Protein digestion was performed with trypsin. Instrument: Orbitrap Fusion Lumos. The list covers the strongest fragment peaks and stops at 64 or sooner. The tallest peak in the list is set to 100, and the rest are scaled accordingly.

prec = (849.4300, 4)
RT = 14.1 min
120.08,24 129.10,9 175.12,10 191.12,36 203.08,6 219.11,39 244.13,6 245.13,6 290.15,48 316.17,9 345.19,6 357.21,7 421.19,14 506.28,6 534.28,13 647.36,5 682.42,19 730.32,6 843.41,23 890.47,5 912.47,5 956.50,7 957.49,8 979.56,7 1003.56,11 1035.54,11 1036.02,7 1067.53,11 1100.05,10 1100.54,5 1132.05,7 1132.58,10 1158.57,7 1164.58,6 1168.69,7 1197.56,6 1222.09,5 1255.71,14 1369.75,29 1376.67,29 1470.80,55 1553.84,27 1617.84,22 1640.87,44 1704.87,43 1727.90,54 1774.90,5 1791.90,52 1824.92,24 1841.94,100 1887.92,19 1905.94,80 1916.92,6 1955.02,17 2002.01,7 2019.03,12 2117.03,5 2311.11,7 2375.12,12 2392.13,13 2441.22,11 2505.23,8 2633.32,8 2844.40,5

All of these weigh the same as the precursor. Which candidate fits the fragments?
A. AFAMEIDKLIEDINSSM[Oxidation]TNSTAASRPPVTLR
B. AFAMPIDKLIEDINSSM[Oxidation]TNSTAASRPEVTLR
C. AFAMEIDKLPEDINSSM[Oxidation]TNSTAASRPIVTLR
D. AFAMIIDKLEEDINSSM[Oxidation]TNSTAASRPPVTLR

Answer: D
How many b and y ions match? 17 for A, 4 for B, 4 for C and 24 for D.

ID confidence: very high
Identified fragments:
ion	m/z
imm. F	120.08
y1	175.12
a2	191.12
int AM	203.08
b2	219.11
int DK	244.13
int MI	245.13
b3	290.15
int AMI	316.17
int IDK	357.21
b4	421.19
a5	506.28
b5	534.28
b6	647.36
y6	682.42
b8	890.47
y9-NH3	979.56
b9	1003.56
y20-CH4SO++	1035.54
y20++	1067.53
y21-CH4SO++	1100.05
y21++	1132.05
y11	1168.69
y12	1255.71
y13	1369.75
b12	1376.67
y14	1470.80
y15-CH4SO	1553.84
y15	1617.84
y16-CH4SO	1640.87
y16	1704.87
y17-CH4SO	1727.90
y17	1791.90
y18-CH4SO	1841.94
y18-H2O	1887.92
y18	1905.94
y19-CH4SO	1955.02
y19-NH3	2002.01
y19	2019.03
y20-NH3	2117.03
y22-NH3	2375.12
y22	2392.13
y23-CH4SO	2441.22
y23	2505.23
y24	2633.32
y26-NH3	2844.40